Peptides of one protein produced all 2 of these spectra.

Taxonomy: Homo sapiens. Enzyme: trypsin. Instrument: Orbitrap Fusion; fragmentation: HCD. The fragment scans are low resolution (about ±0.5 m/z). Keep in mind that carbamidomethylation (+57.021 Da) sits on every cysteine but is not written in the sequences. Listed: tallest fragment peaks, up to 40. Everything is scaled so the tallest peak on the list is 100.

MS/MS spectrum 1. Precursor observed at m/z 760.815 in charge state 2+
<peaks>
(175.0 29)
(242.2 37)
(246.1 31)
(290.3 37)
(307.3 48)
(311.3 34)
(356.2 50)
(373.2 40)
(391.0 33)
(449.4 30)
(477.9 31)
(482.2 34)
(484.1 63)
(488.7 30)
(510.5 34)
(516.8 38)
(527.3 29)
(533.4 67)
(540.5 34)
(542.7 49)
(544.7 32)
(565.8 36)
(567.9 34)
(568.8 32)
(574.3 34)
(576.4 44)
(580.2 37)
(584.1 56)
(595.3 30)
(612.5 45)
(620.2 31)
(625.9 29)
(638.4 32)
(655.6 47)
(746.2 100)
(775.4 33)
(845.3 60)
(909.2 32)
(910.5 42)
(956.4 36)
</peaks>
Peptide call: [-17.0265]-QMIQQYEM[+15.9949]YCK - 90%
Fragment annotation: y5+ (746.2) | b4+ (484.1) | b3+ (356.2) | y2+ (307.3) | b6+ (775.4) | y6+ (909.2) | b5-NH3+ (595.3)

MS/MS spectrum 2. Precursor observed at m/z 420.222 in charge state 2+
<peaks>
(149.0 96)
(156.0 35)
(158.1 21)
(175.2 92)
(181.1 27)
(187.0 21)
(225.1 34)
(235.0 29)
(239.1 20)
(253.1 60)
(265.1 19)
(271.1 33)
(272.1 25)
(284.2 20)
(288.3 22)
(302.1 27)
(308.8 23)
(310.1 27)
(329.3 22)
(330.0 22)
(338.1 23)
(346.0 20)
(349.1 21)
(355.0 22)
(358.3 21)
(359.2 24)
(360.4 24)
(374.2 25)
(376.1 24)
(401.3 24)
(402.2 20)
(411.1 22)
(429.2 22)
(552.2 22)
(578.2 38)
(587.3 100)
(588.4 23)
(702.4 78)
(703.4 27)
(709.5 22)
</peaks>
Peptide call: HDGELLR - 99%
Fragment annotation: y5+ (587.3) | y1+ (175.2) | y6+ (702.4) | b2+ (253.1) | a2+ (225.1) | b2-H2O+ (235.0) | y6+ isotope (703.4) | b3+ (310.1) | y3+ (401.3) | y5+ isotope (588.4) | b5+ (552.2) | y2+ (288.3) | y1-NH3+ (158.1)

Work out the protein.
Chromodomain-helicase-DNA-binding protein 8 (CHD8, Q9HCK8).